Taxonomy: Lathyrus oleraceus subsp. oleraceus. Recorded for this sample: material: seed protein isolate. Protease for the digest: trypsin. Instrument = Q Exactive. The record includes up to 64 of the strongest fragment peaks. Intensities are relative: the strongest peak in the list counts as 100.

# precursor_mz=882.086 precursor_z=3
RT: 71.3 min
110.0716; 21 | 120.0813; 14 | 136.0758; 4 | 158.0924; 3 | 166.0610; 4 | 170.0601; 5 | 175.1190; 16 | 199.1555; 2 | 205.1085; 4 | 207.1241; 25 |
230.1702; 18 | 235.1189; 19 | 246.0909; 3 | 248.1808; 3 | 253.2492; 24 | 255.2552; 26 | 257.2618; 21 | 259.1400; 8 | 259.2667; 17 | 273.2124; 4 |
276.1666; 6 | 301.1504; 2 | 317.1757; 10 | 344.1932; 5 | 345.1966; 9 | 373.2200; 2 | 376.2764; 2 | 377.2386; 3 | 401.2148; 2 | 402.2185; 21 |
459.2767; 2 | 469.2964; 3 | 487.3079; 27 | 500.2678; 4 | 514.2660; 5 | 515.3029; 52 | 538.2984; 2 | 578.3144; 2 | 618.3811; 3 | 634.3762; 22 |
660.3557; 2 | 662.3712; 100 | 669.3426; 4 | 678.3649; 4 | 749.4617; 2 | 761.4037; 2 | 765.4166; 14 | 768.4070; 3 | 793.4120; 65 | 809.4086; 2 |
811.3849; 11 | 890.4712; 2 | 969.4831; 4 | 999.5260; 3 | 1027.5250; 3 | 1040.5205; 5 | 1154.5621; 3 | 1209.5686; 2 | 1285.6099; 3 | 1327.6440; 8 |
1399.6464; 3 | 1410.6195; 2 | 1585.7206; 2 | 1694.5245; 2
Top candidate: [TMT6plex]-DGIFMPHW[Oxidation]NM[Oxidation]NANSVMYVTR
Confidence in the match: 0.95
Alternatives: none found
Formula: C113[13C]4H175N30[15N]O33S3
Intensity explained: 71%
Backbone bonds with an ion: 15 of 19
Source protein: Cupin type-1 domain-containing protein (KIW84_032049, A0A9D4XTC5)
Organism: Pisum sativum
Residues whose order the peaks leave open: W8-M10, N13-S14, Y17-V18
Matched peaks:
662.3712: b4
793.4120: b5
515.3029: b3
487.3079: a3
207.1241: int PH-CO
634.3762: a4
402.2185: b2
110.0716: imm H
235.1189: int PH
230.1702: cleaved tag
175.1190: y1
120.0813: imm F
765.4166: a5
345.1966: b1
259.1400: y2-NH3
276.1666: y2
514.2660: b7++
1040.5205: y9
136.0758: imm Y
669.3426: y5
969.4831: y8
158.0924: y1-NH3
1027.5250: b7
768.4070: y6
1154.5621: y10
999.5260: a7
538.2984: y4
890.4712: b6
301.1504: int NSV